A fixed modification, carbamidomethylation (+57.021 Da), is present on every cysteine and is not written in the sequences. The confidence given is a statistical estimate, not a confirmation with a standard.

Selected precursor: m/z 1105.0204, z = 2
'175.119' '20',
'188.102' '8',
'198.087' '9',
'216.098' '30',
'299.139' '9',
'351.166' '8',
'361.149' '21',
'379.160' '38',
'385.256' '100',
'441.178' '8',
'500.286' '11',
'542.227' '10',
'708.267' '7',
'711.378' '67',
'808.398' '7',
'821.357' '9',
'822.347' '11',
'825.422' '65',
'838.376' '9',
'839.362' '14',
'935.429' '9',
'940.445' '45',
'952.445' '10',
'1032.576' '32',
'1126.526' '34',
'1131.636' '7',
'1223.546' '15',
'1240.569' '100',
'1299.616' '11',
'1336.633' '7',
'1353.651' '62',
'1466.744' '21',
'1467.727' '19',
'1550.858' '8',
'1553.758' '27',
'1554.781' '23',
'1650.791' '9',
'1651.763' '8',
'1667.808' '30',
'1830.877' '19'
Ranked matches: {"NTYYNSLINWDNPNDPIR": 0.99}
PTMs: none | Monoisotopic mass: 2208.0236 Da | Matched intensity: 84% | Bonds covered: 14 of 17 | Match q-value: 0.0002 | Source protein: Putative L-lysine 2,3-aminomutase aq_1632 (aq_1632, O67554) | Location: 37-54 | Protein's organism: Aquifex aeolicus | Measured neutral mass: 2208.026 Da | Peptide ends: one end was not made by the enzyme
Explained peaks: y(1) at 175.12 | a(2) at 188.10 | b(2)-H2O at 198.09 | b(2) at 216.10 | a(3) at 351.17 | b(3)-H2O at 361.15 | b(3) at 379.16 | y(3) at 385.26 | internal YYN at 441.18 | y(4) at 500.29 | b(4) at 542.23 | y(6) at 711.38 | y(7)-NH3 at 808.40 | y(7) at 825.42 | b(7)-H2O at 838.38 | b(7)-NH3 at 839.36 | y(8) at 940.45 | b(8)-NH3 at 952.45 | y(9) at 1126.53 | y(10)-NH3 at 1223.55 | y(10) at 1240.57 | y(11)-NH3 at 1336.63 | y(11) at 1353.65 | y(12) at 1466.74 | y(13) at 1553.76 | y(14)-NH3 at 1650.79 | y(14) at 1667.81 | y(15) at 1830.88

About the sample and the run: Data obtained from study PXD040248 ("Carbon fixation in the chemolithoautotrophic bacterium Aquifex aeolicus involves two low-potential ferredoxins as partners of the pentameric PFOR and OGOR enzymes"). The sample was obtained from Aquifex aeolicus. The sample: strain: VF5; material: cells; medium: SME mineral medium with thiosulfate under H2/CO2; time: late exponential phase; extract: total protein extract (5% SDS), S-Trap digestion. Peptides were produced with trypsin as the protease. These are HCD spectra acquired on Q Exactive.